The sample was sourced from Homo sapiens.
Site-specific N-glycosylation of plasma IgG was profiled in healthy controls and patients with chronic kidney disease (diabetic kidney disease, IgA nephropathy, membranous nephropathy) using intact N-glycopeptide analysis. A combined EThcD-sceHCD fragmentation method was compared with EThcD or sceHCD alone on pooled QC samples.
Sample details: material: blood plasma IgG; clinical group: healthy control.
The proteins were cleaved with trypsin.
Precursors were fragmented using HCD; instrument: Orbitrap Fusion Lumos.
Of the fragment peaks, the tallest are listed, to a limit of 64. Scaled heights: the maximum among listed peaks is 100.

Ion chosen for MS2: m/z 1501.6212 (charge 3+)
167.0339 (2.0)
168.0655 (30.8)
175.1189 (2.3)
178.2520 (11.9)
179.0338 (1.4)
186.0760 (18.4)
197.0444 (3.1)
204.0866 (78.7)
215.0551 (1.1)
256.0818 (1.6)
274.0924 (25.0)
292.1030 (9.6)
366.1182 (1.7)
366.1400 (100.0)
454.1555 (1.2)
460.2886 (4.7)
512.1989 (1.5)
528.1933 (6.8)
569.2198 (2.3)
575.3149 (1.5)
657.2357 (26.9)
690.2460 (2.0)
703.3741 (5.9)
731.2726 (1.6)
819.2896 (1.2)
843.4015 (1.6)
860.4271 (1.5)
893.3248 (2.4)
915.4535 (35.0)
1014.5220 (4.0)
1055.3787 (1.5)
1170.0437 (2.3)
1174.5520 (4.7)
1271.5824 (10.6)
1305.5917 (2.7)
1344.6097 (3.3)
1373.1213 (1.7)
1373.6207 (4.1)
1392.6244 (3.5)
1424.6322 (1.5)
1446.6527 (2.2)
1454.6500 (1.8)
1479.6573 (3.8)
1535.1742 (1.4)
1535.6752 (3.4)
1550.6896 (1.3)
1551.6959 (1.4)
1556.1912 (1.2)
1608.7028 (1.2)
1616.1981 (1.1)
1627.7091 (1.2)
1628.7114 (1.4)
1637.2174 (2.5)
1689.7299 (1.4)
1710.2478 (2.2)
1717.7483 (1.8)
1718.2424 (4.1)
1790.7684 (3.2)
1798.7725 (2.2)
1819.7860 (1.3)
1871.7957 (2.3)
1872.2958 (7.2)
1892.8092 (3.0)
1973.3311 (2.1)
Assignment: GLTFQQNASSMC[Carbamidomethyl]VPDQDTAIR plus an N-glycan near 2164 Da; its composition is open 0.90
Measured neutral mass: 4501.842 Da
Explained peaks:
168.0655 → HexNAc-2H2O
175.1189 → y1
186.0760 → HexNAc-H2O
204.0866 → HexNAc
274.0924 → NeuAc-H2O
292.1030 → NeuAc
366.1400 → HexHexNAc
460.2886 → y4
528.1933 → Hex2HexNAc
575.3149 → y5
657.2357 → HexHexNAcNeuAc
703.3741 → y6
843.4015 → b8-NH3
860.4271 → b8
915.4535 → y8
1014.5220 → y9
1170.0437 → Y0++
1174.5520 → y10
1271.5824 → Y1++
1305.5917 → y11
1373.1213 → Y2++
1373.6207 → Y2++ iso1
1392.6244 → y12
1424.6322 → b13
1479.6573 → y13
1535.1742 → Y4++
1535.6752 → Y4++ iso1
1550.6896 → y14
1551.6959 → y14 iso1
1616.1981 → Y5++